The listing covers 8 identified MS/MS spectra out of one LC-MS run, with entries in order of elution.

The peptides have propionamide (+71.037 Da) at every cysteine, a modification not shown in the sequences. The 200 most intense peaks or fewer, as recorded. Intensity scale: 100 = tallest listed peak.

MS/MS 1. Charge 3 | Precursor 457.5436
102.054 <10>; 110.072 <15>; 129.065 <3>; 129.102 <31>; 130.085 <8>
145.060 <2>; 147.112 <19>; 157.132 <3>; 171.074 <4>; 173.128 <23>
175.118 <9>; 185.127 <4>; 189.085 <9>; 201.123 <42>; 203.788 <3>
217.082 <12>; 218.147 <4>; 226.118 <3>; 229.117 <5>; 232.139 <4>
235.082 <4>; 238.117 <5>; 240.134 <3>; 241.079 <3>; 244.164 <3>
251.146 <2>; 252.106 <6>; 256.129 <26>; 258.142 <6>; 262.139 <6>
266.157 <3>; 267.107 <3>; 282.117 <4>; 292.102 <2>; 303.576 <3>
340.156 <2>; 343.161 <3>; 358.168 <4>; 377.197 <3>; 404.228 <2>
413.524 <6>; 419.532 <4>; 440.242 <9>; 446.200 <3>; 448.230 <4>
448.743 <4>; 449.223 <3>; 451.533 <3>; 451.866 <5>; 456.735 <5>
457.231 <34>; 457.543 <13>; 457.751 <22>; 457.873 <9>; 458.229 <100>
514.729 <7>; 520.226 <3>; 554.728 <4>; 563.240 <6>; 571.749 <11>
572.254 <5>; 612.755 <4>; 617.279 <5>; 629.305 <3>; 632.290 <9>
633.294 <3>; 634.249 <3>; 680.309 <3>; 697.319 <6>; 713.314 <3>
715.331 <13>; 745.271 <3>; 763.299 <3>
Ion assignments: 147.11 = y1+, 262.14 = y2+, 520.23 = y4+, 763.30 = y6+, 446.20 = y7++, 514.73 = y8++, 571.75 = y9++, 229.12 = b2+, 343.16 = b3+, 612.76 = b10++, 129.10 = y1-H2O+, 130.09 = y1-NH3+, 252.11 = y4-NH3++, 563.24 = y9-NH3++, 201.12 = a2+, 451.53 = precursor-H2O+++, 451.87 = precursor-NH3+++, 457.54 = precursor+++, 102.05 = Imm-E, 110.07 = Imm-H, 457.87 = precursor+++ M+1, 572.25 = y9++ M+1
Possible sequences:
- DLNHKENEEDK (99%)
Formula: C55H87N17O24 | Calculated monoisotopic mass: 1369.6110 Da | Precursor error: -1.5 ppm | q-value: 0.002 | Protein's organism: Bos taurus

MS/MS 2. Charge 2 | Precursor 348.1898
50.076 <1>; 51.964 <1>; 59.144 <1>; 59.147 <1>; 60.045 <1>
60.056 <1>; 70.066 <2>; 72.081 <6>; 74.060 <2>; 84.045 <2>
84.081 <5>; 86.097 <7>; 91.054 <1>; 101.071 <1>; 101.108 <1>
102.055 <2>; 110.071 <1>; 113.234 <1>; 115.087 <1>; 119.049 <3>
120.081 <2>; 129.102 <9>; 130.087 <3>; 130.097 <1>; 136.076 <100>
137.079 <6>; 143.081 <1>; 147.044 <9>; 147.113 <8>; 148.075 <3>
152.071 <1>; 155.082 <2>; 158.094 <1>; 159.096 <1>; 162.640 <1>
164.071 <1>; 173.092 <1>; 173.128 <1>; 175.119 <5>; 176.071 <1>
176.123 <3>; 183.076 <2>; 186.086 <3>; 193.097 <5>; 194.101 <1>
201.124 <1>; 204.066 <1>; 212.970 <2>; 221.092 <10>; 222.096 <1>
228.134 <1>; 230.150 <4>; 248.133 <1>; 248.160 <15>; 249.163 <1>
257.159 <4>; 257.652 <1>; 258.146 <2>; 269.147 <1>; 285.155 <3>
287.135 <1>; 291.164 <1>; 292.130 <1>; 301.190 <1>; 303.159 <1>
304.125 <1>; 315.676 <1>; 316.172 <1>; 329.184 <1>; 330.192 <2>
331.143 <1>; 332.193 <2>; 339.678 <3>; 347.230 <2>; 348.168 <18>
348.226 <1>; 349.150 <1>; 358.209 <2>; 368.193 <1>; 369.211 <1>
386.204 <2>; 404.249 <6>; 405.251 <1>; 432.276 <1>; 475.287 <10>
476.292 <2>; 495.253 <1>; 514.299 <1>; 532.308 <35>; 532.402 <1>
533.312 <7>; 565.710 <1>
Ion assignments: 147.11 = y1+, 248.16 = y2+, 404.25 = y4+, 475.29 = y5+, 532.31 = y6+, 221.09 = b2+, 292.13 = b3+, 129.10 = y1-H2O+, 130.09 = y1-NH3+, 230.15 = y2-H2O+, 514.30 = y6-H2O+, 257.65 = y6-H2O++, 258.15 = y6-NH3++, 331.14 = b4-H2O+, 193.10 = a2+, 339.68 = precursor-NH3++, 173.13 = int. VT-CO, 186.09 = int. GAG, 201.12 = int. VT, 228.13 = int. AGV, 285.16 = int. GAGV, 329.18 = int. AGVT, 72.08 = Imm-V, 74.06 = Imm-T, 84.08 = Imm-K-NH3, 101.11 = Imm-K, 136.08 = Imm-Y, 137.08 = Imm-Y M+1, 194.10 = a2+ M+1, 222.10 = b2+ M+1, 249.16 = y2+ M+1, 405.25 = y4+ M+1, 476.29 = y5+ M+1, 533.31 = y6+ M+1
Possible sequences:
- YGAGVTK (95%)
Formula: C31H50N8O10 | Calculated monoisotopic mass: 694.3650 Da | Precursor error: +0.1 ppm | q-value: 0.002 | Protein's organism: Bos taurus

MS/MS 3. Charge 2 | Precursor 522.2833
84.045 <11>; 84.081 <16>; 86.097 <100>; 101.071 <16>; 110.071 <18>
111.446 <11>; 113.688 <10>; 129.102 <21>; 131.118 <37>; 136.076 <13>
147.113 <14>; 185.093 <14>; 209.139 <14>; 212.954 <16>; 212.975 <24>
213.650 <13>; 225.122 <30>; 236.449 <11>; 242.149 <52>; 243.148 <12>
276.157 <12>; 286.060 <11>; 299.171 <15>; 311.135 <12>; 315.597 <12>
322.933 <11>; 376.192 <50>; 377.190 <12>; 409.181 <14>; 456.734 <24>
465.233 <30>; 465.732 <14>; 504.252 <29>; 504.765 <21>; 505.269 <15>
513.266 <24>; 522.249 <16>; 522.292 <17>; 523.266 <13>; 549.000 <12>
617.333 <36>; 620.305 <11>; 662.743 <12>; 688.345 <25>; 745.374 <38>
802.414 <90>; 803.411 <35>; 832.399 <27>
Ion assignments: 376.19 = y4+, 504.25 = y5+, 617.33 = y6+, 802.41 = y8+, 242.15 = b2+, 299.17 = b3+, 456.73 = y9-H2O++, 225.12 = b2-NH3+, 84.05 = Imm-Q-NH3, 86.10 = Imm-L/I, 101.07 = Imm-Q, 803.41 = y8+ M+1
Possible sequences:
- LQGQLQGGSR (99%)
Formula: C42H74N16O15 | Calculated monoisotopic mass: 1042.5520 Da | Precursor error: +0.1 ppm | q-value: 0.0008 | Protein's organism: Bos taurus

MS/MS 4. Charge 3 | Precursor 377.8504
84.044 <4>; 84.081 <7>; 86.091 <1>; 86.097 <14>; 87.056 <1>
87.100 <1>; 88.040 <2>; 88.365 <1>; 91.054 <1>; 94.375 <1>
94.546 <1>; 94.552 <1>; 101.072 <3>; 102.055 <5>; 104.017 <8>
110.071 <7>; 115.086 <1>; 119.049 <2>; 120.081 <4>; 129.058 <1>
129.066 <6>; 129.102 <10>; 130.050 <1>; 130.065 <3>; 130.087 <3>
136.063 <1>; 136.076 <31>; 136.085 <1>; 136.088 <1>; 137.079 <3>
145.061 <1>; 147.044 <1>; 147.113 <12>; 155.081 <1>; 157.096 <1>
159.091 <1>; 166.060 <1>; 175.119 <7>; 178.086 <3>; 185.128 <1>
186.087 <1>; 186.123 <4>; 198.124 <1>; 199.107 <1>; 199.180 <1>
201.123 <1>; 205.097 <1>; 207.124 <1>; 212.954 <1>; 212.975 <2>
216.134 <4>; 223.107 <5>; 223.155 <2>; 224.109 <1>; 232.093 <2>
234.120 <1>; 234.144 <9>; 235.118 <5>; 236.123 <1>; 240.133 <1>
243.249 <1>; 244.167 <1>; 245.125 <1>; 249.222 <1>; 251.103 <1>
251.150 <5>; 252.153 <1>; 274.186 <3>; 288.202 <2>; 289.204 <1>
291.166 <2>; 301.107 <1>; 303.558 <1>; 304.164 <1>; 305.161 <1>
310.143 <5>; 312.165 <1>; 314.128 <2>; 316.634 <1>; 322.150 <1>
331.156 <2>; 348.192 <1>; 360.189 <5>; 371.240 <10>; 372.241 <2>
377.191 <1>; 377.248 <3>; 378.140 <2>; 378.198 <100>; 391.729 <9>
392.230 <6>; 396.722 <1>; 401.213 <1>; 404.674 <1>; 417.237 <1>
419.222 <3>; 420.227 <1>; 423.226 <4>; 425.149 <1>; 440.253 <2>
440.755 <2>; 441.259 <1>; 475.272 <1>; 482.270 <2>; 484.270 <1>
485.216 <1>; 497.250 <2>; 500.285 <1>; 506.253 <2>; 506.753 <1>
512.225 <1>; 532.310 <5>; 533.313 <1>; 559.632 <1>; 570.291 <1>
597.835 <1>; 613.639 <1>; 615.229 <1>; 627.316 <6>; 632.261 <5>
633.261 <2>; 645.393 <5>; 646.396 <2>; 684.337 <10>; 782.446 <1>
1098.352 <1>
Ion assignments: 175.12 = y1+, 274.19 = y2+, 371.24 = y3+, 186.12 = y3++, 500.29 = y4+, 331.16 = b2+, 632.26 = b4+, 316.63 = b4++, 482.27 = y4-H2O+, 314.13 = b2-NH3+, 615.23 = b4-NH3+, 84.04 = Imm-E-H2O, 88.04 = Imm-D, 102.06 = Imm-E, 159.09 = Imm-W, 372.24 = y3+ M+1, 633.26 = b4+ M+1
Possible sequences:
- CRWDEPVR (90%)
Formula: C48H74N16O14S | Calculated monoisotopic mass: 1130.5291 Da | Precursor error: +0.2 ppm | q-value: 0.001

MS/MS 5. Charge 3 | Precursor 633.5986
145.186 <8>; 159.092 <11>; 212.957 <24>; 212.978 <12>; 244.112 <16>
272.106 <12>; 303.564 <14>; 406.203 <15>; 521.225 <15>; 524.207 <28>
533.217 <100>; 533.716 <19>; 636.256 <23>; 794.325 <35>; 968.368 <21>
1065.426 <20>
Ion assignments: 406.20 = y4+, 521.23 = y5+, 636.26 = y6+, 794.33 = y8+, 968.37 = y9+, 1065.43 = y10+, 533.22 = y10++, 524.21 = y10-H2O++, 244.11 = int. PC-CO, 272.11 = int. PC, 159.09 = Imm-W, 533.72 = y10++ M+1
Possible sequences:
- WSTTETGAPCGTDDSSGR (90%)
Formula: C75H115N23O33S | Calculated monoisotopic mass: 1897.7748 Da | Precursor error: -0.5 ppm | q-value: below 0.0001 | Protein's organism: Bos taurus

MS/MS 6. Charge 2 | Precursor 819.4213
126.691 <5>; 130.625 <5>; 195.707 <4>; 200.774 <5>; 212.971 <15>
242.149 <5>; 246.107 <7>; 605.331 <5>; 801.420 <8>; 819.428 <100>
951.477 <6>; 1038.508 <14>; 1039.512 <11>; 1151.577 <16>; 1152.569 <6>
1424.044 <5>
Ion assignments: 605.33 = y6+, 951.48 = y10+, 1038.51 = y11+, 1151.58 = y12+, 246.11 = b3+, 242.15 = int. LQ, 1039.51 = y11+ M+1
Possible sequences:
- TGSLQLSSTSAGNSSLK (90%)
Formula: C66H116N20O28 | Calculated monoisotopic mass: 1636.8268 Da | Precursor error: +0.8 ppm | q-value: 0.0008 | Protein's organism: Bos taurus

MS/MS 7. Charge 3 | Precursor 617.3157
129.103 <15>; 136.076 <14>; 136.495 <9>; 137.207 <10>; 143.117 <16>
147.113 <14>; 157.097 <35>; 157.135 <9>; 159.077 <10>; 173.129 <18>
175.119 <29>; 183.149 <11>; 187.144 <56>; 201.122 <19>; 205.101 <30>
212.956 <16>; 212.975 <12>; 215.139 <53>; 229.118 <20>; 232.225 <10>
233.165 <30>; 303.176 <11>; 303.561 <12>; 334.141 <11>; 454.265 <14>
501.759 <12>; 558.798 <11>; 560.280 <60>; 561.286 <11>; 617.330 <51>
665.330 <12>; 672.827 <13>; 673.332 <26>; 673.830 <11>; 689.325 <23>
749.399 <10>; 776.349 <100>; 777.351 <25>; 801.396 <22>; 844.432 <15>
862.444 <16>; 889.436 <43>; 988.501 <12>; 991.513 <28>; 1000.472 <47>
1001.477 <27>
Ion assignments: 175.12 = y1+, 303.18 = y2+, 560.28 = y5+, 689.33 = y6+, 776.35 = y7+, 889.44 = y8+, 988.50 = y9+, 215.14 = b2+, 862.44 = b9+, 454.27 = b5-H2O+, 844.43 = b9-H2O+, 187.14 = a2+, 129.10 = int. VG-CO, 157.10 = int. VG, 159.08 = int. SA, 173.13 = int. LS-CO, 201.12 = int. LS, 334.14 = int. SM(+15.99)V, 561.29 = y5+ M+1, 777.35 = y7+ M+1
Possible sequences:
- TLVSAVGSM(+15.99)VLSEGEAQR (90%)
Formula: C76H132N22O29S | Calculated monoisotopic mass: 1848.9251 Da | Precursor error: +0.1 ppm | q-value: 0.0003 | Protein's organism: Bos taurus

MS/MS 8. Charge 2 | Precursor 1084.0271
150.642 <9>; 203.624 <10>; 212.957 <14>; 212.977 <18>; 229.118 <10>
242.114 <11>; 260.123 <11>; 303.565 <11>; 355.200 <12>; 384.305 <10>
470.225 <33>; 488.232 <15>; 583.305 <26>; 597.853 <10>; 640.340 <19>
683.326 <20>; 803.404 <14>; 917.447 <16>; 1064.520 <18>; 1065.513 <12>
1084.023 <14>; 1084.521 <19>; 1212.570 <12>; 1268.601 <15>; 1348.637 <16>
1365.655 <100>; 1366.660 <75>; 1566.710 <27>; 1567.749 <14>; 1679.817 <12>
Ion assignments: 640.34 = y6+, 803.40 = y7+, 917.45 = y8+, 1064.52 = y9+, 1268.60 = y11+, 1365.66 = y12+, 683.33 = y12++, 1679.82 = y15+, 229.12 = b2+, 488.23 = b5+, 1348.64 = y12-NH3+, 470.23 = b5-H2O+, 583.31 = b6-H2O+, 1084.02 = precursor++, 242.11 = int. TGT-H2O, 260.12 = int. TGT, 1084.52 = precursor++ M+1, 1366.66 = y12+ M+1
Possible sequences:
- DITGTLSNPGFFNYGVEAHK (90%)
Formula: C98H143N25O31 | Calculated monoisotopic mass: 2166.0382 Da | Precursor error: +0.7 ppm | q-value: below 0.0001 | Protein's organism: Bos taurus

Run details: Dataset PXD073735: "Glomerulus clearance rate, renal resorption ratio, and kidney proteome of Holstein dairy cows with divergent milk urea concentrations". The sample was sourced from Bos taurus. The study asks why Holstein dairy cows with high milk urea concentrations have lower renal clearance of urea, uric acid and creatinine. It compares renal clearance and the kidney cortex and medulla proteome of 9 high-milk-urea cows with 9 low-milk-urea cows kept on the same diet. Sample details: strain: German Holstein; material: kidney cortex and medulla; medium: total mixed ration, 15% crude protein. The protease used was trypsin. Instrument: Q Exactive HF.